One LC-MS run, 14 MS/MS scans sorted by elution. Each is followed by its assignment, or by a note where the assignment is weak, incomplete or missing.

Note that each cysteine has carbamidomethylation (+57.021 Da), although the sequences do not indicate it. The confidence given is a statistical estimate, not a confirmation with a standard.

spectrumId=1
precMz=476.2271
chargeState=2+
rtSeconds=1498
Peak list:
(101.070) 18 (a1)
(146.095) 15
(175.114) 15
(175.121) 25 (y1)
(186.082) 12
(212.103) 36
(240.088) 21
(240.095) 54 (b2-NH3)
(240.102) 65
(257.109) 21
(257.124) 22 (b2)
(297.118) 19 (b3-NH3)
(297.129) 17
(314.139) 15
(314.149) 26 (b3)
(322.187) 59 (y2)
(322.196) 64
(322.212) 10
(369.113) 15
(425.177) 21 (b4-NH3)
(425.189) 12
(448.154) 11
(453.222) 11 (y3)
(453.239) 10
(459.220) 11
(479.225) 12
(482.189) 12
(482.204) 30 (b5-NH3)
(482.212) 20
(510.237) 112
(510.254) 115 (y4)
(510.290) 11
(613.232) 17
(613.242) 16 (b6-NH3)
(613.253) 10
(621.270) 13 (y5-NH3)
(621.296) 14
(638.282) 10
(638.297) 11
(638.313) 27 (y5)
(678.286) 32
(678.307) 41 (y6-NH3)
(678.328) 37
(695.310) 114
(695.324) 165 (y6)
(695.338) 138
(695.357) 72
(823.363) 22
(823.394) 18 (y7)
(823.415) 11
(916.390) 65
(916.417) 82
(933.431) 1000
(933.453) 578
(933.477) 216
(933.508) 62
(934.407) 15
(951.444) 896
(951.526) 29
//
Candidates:
- QQGQGMFR | 0.90
Neutral mass: 950.440 Da
Order not shown by the fragments: none

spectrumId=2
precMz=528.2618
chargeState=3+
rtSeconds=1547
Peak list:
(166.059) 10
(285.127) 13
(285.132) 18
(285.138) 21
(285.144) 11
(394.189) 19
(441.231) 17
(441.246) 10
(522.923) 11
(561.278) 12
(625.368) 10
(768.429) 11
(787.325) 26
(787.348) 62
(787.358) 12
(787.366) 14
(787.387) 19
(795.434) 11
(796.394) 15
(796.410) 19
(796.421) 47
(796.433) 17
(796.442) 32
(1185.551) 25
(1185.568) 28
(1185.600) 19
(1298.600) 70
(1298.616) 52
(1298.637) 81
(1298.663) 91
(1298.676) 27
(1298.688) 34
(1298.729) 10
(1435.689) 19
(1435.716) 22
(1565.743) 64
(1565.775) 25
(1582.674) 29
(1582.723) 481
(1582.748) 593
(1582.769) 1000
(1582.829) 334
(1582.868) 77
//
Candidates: unknown
Neutral mass: 1581.764 Da

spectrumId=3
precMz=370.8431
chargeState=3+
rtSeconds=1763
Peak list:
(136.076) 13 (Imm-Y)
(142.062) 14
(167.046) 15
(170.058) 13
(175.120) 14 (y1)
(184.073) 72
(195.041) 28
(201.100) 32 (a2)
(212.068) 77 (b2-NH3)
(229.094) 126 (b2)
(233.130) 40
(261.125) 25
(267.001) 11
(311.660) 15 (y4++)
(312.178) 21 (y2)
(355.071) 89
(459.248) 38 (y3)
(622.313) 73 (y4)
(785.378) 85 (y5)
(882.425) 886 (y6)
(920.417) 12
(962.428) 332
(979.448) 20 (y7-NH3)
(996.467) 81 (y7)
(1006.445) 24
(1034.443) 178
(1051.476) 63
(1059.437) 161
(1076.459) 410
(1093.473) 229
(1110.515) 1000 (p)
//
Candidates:
- NNPYYFHR | 0.99
Neutral mass: 1109.507 Da
Order not shown by the fragments: none

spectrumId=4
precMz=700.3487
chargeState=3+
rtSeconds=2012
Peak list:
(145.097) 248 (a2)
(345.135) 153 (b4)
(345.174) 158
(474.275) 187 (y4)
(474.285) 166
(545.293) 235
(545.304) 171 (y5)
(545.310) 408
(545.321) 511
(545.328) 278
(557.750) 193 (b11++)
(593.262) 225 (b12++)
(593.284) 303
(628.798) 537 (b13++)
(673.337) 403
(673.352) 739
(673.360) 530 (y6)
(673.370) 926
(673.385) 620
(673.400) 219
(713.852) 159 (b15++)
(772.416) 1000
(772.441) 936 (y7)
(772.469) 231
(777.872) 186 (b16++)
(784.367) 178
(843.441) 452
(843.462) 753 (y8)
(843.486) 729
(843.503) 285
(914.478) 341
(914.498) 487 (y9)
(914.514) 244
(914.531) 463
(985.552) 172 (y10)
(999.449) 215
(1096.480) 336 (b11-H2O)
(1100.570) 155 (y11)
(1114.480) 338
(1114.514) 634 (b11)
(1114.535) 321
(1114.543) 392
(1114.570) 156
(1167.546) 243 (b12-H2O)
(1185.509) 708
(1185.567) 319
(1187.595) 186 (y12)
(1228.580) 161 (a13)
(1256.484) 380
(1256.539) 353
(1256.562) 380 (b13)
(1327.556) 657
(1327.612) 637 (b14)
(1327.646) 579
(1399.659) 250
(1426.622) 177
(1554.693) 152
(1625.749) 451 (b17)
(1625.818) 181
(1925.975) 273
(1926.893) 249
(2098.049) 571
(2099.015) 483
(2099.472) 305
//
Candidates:
- TAGDKPVDQSDAAAVQAAEVR | 0.99
Neutral mass: 2098.024 Da
Order not shown by the fragments: T1-D4, K5-Q9, A18-R21

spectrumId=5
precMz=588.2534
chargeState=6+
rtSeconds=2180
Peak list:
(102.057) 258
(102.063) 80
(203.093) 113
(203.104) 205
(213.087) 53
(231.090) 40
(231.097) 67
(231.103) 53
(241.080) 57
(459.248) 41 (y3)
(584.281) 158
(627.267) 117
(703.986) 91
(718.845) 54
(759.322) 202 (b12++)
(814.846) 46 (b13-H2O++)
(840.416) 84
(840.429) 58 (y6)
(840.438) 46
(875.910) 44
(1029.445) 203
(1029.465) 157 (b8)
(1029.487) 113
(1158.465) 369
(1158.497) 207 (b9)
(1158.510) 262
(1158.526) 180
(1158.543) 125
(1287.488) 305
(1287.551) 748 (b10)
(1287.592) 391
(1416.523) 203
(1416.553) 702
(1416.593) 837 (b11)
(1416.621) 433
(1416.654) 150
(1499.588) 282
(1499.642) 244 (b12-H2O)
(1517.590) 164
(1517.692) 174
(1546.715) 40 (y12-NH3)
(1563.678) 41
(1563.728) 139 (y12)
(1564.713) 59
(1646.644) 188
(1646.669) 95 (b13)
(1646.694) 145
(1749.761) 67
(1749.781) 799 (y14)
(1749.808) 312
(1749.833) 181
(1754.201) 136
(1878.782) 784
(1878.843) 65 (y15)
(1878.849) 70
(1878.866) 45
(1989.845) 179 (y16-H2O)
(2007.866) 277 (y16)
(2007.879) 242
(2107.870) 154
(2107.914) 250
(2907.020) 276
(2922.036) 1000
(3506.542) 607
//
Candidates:
- REREEEAEEEETEEGEQEQSHNPFHFHR | 0.90
Neutral mass: 3523.477 Da
Order not shown by the fragments: R1-E8, G15-E16, Q17-N22, P23-H25, F26-R28

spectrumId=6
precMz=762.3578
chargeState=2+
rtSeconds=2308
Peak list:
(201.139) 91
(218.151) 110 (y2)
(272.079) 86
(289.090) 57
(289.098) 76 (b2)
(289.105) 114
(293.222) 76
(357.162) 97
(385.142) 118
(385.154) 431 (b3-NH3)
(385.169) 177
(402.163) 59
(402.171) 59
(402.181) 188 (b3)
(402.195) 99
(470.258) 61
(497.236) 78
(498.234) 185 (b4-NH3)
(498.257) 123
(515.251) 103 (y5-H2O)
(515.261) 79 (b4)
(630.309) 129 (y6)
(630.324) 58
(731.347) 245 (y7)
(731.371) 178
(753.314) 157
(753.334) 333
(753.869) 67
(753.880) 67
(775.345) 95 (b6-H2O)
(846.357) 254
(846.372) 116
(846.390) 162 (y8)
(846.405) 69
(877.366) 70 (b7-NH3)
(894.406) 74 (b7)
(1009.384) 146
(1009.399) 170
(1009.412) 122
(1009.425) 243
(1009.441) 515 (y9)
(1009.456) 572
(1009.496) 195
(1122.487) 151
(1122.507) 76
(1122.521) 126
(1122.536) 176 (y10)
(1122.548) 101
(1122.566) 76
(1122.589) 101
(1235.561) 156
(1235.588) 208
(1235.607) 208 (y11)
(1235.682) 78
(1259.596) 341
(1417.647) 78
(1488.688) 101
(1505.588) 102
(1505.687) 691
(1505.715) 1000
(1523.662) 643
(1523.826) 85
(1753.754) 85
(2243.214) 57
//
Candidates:
- QCLIYDTPEADAK | 0.99
Neutral mass: 1522.701 Da
Order not shown by the fragments: Q1-C2, P8-D11, A12-K13

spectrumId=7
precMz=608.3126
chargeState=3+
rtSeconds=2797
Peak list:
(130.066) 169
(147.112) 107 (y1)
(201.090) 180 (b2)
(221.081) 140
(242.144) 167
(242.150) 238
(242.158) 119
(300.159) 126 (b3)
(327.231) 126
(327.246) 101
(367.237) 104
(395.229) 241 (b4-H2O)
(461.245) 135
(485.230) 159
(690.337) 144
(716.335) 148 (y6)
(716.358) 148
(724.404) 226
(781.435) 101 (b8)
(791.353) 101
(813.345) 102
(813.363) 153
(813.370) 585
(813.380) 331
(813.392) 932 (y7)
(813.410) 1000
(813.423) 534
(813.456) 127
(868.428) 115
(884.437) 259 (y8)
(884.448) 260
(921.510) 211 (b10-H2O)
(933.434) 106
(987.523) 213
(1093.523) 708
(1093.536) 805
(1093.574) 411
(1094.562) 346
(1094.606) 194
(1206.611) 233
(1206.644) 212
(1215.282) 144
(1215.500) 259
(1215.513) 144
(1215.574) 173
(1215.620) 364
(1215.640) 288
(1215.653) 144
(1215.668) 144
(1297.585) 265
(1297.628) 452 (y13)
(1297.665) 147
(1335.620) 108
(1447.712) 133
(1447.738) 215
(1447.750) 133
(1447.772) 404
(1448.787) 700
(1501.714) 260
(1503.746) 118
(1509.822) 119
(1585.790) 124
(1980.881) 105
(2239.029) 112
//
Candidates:
- EAVILPSASAAPPDEDLK | 0.90
Neutral mass: 1821.916 Da
Order not shown by the fragments: E1-A2, P6-A8, S9-A10, P13-L17

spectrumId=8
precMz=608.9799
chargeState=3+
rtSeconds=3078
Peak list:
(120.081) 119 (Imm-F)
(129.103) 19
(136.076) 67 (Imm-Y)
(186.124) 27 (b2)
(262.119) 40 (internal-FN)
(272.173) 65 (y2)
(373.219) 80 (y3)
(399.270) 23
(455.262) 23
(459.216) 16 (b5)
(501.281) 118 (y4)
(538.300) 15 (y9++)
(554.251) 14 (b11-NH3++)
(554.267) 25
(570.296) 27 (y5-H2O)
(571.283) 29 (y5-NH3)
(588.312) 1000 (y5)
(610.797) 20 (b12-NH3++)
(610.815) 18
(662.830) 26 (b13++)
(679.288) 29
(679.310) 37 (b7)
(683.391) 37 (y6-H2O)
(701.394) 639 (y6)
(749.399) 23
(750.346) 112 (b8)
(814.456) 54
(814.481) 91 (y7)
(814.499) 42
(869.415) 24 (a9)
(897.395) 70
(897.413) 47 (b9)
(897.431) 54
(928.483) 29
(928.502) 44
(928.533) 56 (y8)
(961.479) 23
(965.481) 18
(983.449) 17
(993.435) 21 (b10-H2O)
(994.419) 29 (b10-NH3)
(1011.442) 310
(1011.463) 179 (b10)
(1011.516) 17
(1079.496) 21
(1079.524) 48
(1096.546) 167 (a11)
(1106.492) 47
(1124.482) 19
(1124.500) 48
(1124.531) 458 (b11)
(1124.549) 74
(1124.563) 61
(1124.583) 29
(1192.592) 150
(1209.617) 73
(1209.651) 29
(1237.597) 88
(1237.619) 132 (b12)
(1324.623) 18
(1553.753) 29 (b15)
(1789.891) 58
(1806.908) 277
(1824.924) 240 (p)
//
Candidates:
- GKGSEGYAFNLLSQTPR | 0.99
Neutral mass: 1823.918 Da
Order not shown by the fragments: G1-K2, G3-E5, G6-Y7, P16-R17

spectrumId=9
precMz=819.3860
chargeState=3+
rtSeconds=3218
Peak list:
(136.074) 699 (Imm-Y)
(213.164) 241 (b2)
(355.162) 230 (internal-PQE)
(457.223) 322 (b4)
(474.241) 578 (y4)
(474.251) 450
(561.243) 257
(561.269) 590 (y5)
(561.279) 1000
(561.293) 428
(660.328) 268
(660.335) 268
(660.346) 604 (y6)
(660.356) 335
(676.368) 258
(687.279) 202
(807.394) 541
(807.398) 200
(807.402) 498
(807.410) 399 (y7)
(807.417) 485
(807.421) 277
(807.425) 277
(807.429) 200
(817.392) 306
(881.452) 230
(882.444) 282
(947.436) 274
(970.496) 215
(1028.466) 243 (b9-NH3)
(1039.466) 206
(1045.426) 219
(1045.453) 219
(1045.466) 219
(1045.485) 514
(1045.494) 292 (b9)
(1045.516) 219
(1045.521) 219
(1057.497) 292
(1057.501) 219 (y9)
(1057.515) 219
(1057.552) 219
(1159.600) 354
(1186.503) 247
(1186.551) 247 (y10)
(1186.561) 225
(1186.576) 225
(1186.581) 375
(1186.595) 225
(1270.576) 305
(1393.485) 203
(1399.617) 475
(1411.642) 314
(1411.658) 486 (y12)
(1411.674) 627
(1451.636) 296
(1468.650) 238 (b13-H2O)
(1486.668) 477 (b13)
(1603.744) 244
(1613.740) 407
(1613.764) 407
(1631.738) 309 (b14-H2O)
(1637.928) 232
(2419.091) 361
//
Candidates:
- LVDEVFNNNPQESYFVSGQNR | 0.99
Neutral mass: 2455.136 Da
Order not shown by the fragments: L1-V2, D3-E4, V5-N9, P10-Q11, G18-R21

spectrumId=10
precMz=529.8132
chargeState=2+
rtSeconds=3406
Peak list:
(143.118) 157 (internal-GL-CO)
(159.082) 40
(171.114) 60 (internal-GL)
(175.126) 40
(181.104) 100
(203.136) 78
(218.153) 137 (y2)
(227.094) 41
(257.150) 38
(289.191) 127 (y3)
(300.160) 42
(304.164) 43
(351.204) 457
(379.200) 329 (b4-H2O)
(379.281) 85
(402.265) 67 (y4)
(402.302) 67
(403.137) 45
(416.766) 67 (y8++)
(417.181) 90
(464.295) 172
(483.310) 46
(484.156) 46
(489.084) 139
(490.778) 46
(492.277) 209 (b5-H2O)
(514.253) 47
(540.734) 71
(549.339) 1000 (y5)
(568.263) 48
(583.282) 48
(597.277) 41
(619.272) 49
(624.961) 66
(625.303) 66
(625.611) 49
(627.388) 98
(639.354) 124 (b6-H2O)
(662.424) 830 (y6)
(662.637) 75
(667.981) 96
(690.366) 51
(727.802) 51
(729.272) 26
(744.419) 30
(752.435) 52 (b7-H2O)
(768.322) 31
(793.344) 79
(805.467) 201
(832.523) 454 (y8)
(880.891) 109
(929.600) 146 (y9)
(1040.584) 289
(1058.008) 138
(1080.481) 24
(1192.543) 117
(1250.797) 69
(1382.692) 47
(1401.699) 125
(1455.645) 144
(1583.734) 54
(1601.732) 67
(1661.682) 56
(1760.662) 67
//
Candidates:
- EPGLIFLAAK | 0.99
Neutral mass: 1057.612 Da
Order not shown by the fragments: G3-L4, A9-K10

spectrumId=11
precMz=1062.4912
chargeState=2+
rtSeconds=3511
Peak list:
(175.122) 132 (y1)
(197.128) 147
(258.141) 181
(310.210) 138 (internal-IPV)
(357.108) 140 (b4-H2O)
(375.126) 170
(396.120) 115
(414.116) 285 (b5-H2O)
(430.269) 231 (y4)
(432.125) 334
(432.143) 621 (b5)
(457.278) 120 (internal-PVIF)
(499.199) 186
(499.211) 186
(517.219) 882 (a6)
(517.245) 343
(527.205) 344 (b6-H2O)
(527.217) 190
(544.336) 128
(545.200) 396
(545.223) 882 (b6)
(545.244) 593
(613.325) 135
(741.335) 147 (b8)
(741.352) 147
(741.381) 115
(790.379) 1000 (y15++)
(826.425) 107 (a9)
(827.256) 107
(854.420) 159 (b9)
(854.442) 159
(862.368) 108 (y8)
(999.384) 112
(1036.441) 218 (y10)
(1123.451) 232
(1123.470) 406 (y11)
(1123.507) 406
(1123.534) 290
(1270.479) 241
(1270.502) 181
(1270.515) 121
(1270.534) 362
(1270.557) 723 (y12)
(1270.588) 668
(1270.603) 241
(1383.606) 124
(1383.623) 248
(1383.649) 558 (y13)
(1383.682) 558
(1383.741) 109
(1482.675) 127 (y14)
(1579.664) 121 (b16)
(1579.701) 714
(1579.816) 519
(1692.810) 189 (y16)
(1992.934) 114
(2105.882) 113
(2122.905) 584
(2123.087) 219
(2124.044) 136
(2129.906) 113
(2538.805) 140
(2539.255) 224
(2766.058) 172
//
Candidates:
- SGDDGIPVIFSSSDSDDGVVR | 0.90
Neutral mass: 2122.968 Da
Order not shown by the fragments: S1-G5, D14-D16, G18-V20

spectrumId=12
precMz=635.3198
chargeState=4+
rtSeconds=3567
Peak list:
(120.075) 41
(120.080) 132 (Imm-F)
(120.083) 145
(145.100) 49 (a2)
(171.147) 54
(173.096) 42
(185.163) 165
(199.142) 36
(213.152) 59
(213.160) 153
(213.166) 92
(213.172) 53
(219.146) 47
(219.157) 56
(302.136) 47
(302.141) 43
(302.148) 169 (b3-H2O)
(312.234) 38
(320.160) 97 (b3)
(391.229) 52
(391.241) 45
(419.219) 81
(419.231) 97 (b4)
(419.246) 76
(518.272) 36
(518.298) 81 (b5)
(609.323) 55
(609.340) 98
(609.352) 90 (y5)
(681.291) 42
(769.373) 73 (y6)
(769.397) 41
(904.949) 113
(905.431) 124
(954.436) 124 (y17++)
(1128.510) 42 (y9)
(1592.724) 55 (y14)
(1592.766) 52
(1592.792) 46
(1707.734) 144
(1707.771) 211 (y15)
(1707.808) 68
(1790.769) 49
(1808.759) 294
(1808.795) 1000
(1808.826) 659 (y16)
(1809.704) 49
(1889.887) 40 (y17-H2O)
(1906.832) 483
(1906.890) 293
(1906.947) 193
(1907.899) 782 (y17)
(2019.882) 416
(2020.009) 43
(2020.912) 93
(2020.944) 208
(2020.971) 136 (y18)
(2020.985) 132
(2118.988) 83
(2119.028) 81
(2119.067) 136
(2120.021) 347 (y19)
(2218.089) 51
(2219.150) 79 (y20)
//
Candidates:
- ATFVVLVTDGNGHVEMVCPHLSR | 0.90
Neutral mass: 2537.250 Da
Order not shown by the fragments: A1-F3, G10-V14, E15-V17, P19-R23

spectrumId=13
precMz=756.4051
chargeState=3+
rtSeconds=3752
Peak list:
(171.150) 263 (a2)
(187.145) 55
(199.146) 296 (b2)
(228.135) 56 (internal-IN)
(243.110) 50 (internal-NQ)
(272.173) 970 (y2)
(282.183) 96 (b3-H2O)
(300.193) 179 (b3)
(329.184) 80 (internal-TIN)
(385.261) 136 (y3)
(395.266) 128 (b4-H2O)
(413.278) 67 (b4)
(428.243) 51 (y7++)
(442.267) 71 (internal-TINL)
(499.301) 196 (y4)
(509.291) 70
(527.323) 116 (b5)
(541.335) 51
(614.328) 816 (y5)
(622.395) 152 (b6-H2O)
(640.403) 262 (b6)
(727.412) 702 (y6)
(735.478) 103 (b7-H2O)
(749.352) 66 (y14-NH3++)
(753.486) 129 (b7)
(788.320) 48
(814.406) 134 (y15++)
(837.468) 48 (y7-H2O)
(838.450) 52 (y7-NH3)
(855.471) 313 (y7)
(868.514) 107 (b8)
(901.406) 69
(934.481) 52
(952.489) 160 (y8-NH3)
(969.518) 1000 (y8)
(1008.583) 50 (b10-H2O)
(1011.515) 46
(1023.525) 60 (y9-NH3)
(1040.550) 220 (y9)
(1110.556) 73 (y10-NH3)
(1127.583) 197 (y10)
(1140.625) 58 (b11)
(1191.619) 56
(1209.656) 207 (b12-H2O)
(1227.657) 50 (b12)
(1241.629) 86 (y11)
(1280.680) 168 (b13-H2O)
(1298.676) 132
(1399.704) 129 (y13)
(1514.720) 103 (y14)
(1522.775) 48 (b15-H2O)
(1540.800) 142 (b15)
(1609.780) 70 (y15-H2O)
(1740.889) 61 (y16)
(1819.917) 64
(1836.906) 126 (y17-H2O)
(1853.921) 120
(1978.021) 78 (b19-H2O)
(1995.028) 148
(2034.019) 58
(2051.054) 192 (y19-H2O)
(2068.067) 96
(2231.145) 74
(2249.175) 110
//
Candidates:
- VVTINLLDTGNSANQLDNIPR | 0.99
Neutral mass: 2266.193 Da
Order not shown by the fragments: T9-G10, P20-R21

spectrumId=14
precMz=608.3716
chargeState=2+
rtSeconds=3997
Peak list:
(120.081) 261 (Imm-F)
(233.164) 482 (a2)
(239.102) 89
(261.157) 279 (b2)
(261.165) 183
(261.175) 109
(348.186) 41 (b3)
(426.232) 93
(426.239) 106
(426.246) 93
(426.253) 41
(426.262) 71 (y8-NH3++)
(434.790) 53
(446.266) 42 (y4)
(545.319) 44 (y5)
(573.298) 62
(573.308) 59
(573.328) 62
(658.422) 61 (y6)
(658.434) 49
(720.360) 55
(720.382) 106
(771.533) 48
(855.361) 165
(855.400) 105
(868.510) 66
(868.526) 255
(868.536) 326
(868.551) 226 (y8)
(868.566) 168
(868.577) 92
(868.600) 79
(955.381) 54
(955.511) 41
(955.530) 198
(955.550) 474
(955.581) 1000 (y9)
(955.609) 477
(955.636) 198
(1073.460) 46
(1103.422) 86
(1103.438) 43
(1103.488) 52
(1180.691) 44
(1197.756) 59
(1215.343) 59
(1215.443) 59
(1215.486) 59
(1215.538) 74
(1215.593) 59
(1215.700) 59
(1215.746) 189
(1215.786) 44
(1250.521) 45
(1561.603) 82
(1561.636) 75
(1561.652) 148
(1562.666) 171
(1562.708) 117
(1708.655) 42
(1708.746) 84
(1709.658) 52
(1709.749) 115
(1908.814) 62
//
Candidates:
- FISPILVDLAK | 0.99
Neutral mass: 1214.729 Da
Order not shown by the fragments: F1-I2, P4-I5, D8-K11

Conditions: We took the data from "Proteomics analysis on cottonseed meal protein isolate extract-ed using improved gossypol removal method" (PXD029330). The sample is from Gossypium hirsutum. The sample: material: cottonseed meal protein isolate; treatment: gossypol removal (phosphoric acid in ethanol). Peptides were generated by digestion with trypsin. The experiment used TripleTOF 6600 as its mass spectrometer.